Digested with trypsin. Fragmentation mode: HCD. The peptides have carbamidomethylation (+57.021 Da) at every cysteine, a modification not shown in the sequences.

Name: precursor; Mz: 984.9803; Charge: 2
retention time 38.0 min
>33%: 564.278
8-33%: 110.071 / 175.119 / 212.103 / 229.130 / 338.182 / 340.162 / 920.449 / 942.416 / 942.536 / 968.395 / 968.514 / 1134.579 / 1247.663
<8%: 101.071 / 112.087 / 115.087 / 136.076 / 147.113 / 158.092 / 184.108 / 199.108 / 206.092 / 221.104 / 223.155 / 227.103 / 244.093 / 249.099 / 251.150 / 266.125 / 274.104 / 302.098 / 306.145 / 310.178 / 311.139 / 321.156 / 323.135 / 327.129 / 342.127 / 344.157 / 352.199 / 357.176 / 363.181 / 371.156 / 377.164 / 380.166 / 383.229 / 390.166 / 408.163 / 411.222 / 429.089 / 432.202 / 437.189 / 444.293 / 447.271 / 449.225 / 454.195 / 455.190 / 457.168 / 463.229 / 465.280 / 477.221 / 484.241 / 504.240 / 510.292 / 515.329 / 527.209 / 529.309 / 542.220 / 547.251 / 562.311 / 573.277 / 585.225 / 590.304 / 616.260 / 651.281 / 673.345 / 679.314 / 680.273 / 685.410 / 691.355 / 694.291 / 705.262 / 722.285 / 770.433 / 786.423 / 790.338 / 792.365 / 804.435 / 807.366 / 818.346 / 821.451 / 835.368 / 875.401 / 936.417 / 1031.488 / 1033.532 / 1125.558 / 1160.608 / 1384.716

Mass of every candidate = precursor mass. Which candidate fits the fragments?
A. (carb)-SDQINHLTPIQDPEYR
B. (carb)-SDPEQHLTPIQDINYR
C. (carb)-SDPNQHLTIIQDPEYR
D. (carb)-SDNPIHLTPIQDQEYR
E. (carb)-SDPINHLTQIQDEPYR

C.

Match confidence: 99%
Assigned peaks: 101.071 imm(Q), 110.071 imm(H), 112.087 imm(R-NH3), 136.076 imm(Y), 158.092 y1-NH3, 175.119 y1, 184.108 PN-CO internal, 199.108 PE-CO internal, 212.103 PN internal, 223.155 HL-CO internal, 227.103 PE internal, 244.093 QD internal, 251.150 HL internal, 266.125 QH internal, 321.156 y2-NH3, 327.129 DPN internal, 338.182 y2, 340.162 PNQ internal, 342.127 DPE internal, 352.199 HLT internal, 357.176 IQD internal, 380.166 NQH internal, 390.166 PEY internal, 455.190 DPNQ internal, 457.168 b4, 465.280 HLTI internal, 477.221 PNQH internal, 547.251 y4-NH3, 564.278 y4, 585.225 b5, 590.304 PNQHL internal, 691.355 PNQHLT internal, 694.291 a6, 705.262 b6-NH3, 722.285 b6, 790.338 y6-NH3, 807.366 y6, 818.346 b7-NH3, 835.368 b7, 920.449 y7, 936.417 b8, 1031.488 b9-H2O, 1033.532 y8, 1134.579 y9, 1247.663 y10, 1384.716 y11